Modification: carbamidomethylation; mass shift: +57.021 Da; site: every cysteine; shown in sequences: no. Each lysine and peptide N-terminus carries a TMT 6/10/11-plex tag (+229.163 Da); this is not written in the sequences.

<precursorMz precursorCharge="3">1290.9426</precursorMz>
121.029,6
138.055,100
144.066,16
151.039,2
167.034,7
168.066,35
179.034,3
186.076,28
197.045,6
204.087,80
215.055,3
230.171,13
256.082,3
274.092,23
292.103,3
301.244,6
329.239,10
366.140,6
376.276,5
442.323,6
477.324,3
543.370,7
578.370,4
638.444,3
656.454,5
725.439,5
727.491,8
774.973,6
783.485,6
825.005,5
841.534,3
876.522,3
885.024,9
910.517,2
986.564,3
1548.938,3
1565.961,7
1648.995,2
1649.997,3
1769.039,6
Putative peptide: VLTLANFTTK, glycosylated (about 2305 Da of glycan, composition uncertain) (90%)
Explained peaks:
HexNAc fragment oxonium: 138.055
HexNAc oxonium: 204.087
HexNAc-2H2O oxonium: 168.066
HexNAc-H2O oxonium: 186.076
HexNAc fragment oxonium: 144.066
cleaved tag: 230.171
b1: 329.239
Y1++: 885.024
b5: 727.491
Y0: 1565.961
b3: 543.370
b2: 442.323
HexHexNAc oxonium: 366.140
Y1: 1769.039
Y0++: 783.485
a1: 301.244
b4: 656.454
y1: 376.276
y4: 725.439
y3: 578.370
Y2++: 986.564
b6: 841.534
b4-H2O: 638.444
y2: 477.324
y6: 910.517

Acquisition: The specimen is from Mus musculus. The sample: material: spinal cord, Triton X-100 insoluble fraction; extract: 0.5% Triton X-100 insoluble fraction. Digestion protease: trypsin. The measurements were made on Orbitrap Fusion Lumos.